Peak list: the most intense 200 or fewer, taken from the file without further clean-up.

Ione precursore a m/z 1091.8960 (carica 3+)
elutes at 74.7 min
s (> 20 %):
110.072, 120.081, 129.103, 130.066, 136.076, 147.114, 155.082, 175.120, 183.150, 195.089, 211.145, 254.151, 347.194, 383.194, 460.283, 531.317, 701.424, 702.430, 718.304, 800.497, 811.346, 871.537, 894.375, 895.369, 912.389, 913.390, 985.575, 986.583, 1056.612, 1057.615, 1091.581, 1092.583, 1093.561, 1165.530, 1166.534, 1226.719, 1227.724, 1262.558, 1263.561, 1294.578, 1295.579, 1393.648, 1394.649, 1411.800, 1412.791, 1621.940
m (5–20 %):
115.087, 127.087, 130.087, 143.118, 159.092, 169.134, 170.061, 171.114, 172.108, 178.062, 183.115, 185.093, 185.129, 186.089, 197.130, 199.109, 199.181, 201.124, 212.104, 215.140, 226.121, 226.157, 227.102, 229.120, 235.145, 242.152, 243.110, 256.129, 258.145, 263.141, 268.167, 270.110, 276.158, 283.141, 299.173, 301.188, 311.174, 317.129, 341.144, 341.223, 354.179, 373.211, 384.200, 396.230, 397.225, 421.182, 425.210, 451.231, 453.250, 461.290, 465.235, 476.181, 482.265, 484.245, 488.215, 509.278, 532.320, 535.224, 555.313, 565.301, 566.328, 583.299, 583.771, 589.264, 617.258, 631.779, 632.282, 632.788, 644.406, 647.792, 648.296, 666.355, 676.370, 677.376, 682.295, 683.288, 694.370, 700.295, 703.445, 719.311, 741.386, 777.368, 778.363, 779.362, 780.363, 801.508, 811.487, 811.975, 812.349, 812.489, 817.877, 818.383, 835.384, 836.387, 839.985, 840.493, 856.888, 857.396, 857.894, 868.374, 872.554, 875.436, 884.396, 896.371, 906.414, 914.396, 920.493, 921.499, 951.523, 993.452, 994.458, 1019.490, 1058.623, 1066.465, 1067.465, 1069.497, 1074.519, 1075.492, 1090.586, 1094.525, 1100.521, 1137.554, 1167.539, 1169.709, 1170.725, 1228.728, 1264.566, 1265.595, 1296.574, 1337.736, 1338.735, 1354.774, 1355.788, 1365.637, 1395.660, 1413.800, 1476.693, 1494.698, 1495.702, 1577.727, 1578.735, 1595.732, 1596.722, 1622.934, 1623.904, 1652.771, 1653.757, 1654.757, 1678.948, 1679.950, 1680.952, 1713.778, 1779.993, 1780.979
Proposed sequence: GHPENFETPGVEVTTGPLGQGIANAVGLALAEK
Certainty: 0.99
Molecular formula: C144H229N39O48
Calculated mass: 3272.6677 Da
Matched intensity: 64%
Measured neutral mass: 3272.666 Da
Cleavage: one end was not made by the enzyme
Labelled peaks: immonium H (110.07), immonium F (120.08), internal-PG-28 (127.09), y1-18 (129.10), y2-17^2 (130.07), y1-17 (130.09), internal-LG-28 (143.12), y1 (147.11), internal-PG (155.08), internal-LG (171.11), internal-VT-18 (183.12), internal-PL-28 (183.15), internal-IA (185.13), internal-GQ (186.09), b2 (195.09), internal-TP (199.11), internal-VT (201.12), internal-PL (211.15), internal-PE (227.10), internal-VE (229.12), internal-GIA (242.15), internal-GQG (243.11), internal-PGV (254.15), internal-TPG (256.13), y2-18 (258.15), internal-GPL (268.17), y2 (276.16), internal-LGQ (299.17), internal-AVGL (341.22), y3 (347.19), internal-PGVE (383.19), internal-PGVE iso1 (384.20), internal-PLGQ (396.23), b4 (421.18), internal-PLGQG (453.25), y4 (460.28), y4 iso1 (461.29), internal-PGVEV (482.27), internal-PENF (488.22), y5 (531.32), y5 iso1 (532.32), b5 (535.22), internal-PENFE (617.26), y6 (644.41), b12^2 (647.79), b12^2 iso1 (648.30), b6 (682.30), y7 (701.42), y7 iso1 (702.43), y8 (800.50), b7 (811.35), b7 iso1 (812.35), b16-18^2 (817.88), b16-18^2 iso1 (818.38), y18^2 (839.99), y18^2 iso1 (840.49), y9 (871.54), a8 (884.40), b8-18 (894.38), b8 (912.39), b8 iso1 (913.39), b8 iso2 (914.40), y10 (985.58), y10 iso1 (986.58), y11 (1056.61), y11 iso1 (1057.62), y11 iso2 (1058.62), b10 (1066.47), b10 iso1 (1067.47), b11 (1165.53), b11 iso1 (1166.53), b11 iso2 (1167.54), y12 (1169.71), y13 (1226.72), y13 iso1 (1227.72), y13 iso2 (1228.73), b12 (1294.58), b12 iso1 (1295.58), b12 iso2 (1296.57), y14-17 (1337.74), y14-17 iso1 (1338.74), y14 (1354.77), y14 iso1 (1355.79), b13 (1393.65), b13 iso1 (1394.65), b13 iso2 (1395.66), y15 (1411.80), y15 iso1 (1412.79), y15 iso2 (1413.80), b14-18 (1476.69), b14 (1494.70), b14 iso1 (1495.70), b15-18 (1577.73), b15-18 iso1 (1578.74), b15 (1595.73), b15 iso1 (1596.72), y17 (1621.94), y17 iso1 (1622.93), b16 (1652.77), y18 (1678.95), y18 iso1 (1679.95), y18 iso2 (1680.95), y19 (1779.99)

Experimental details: Proteins were cut into peptides with trypsin. Fragmentation mode: HCD.